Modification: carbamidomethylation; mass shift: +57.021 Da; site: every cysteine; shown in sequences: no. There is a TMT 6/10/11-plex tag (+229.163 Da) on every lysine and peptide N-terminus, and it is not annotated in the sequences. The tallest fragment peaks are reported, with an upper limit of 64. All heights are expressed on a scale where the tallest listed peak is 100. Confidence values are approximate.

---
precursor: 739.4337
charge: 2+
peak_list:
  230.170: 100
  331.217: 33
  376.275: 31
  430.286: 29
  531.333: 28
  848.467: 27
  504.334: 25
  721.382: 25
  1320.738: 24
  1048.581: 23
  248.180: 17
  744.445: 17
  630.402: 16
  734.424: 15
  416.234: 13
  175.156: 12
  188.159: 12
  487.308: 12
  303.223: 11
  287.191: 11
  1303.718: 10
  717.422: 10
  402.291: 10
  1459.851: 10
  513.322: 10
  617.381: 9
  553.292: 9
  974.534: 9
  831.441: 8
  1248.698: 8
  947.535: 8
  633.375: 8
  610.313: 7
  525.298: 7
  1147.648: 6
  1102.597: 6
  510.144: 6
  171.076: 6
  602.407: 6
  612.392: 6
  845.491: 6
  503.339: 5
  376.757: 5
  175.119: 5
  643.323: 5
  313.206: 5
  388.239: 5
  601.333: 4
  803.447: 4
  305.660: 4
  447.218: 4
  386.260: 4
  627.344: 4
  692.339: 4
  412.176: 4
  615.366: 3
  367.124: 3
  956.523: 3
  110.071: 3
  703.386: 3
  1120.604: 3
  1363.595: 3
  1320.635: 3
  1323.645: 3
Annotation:
230.170,tag ion
303.223,a1
331.217,b1
376.275,y1
402.291,a2
430.286,b2
487.308,y2-17
503.339,a3
504.334,y2
513.322,b3-18
531.333,b3
602.407,a4
612.392,b4-18
615.366,y3-18
630.402,b4
633.375,y3
734.424,y4
744.445,b5
831.441,y5-17
845.491,b6
848.467,y5
947.535,y6
956.523,b7-18
974.534,b7
1048.581,y7
1102.597,b8
1147.648,y8
Candidate sequences: {"TVTVNTEQK": "confident, 99%"}
Modifications: only the fixed ones
Calculated monoisotopic mass: 1476.8554 Da
Error: -1.7 ppm
Matched intensity: 63%
Bonds covered: 8 of 8
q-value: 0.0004
From protein: Myosin light chain kinase, smooth muscle (Mylk, Q6PDN3)
Residues: 1473-1481
Species: Mus musculus
Measured neutral mass: 1476.853 Da
Order not fixed by the main ion series: none

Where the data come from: Sample source (organism): Mus musculus. The sample: strain: C57BL/6J; genotype: wild type. The digesting enzyme was trypsin. Acquisition instrument: Orbitrap Fusion Lumos.